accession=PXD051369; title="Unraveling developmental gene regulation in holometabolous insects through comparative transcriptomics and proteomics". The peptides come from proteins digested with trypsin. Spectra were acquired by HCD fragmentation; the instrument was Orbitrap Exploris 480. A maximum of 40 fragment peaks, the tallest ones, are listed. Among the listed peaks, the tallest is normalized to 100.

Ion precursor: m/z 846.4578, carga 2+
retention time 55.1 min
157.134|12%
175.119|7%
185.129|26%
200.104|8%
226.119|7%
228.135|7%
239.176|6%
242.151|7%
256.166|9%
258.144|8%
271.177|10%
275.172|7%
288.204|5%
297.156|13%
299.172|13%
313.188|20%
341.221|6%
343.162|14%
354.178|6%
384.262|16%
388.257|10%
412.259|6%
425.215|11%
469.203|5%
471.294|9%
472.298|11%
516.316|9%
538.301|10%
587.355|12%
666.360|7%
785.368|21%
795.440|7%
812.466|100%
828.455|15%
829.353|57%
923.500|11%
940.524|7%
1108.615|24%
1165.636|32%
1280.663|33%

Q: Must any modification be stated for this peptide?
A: None to report.

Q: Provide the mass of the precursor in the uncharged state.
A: A neutral mass of 1690.901 Da follows from (m/z − 1.00728) × 2.

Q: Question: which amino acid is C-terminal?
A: K (lysine).

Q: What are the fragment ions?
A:
y2: 275.172
y3: 388.257
y4: 516.316
y5: 587.355
y7: 812.466
y8: 940.524
y10: 1108.615
y11: 1165.636
y12: 1280.663
b2: 185.129
b3: 256.166
b4: 313.188
b5: 412.259
y2-NH3: 258.144
y7-NH3: 795.440
y8-NH3: 923.500
a2: 157.134
a5: 384.262
internal AQ: 200.104
internal QP: 226.119
internal AGV: 228.135
internal QL: 242.151
internal PAQ: 297.156
internal AAGV: 299.172
internal AGVD: 343.162
internal QPQ: 354.178
internal AQPQ: 425.215
internal PQAQL: 538.301
internal PQAQLQ: 666.360

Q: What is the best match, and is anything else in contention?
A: LAAGVDGPAQPQAQLQK
How sure: 0.99

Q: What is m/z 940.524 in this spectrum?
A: Peak at m/z 940.524, assigned y8: the last 8 residues (QPQAQLQK), charge 1+.

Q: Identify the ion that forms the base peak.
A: That's y7 at m/z 812.466, in other words the last 7 residues (PQAQLQK), charge 1+.

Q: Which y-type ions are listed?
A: y2, y3, y4, y5, y7, y8, y10, y11 and y12.

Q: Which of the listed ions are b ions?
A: b2, b3, b4 and b5.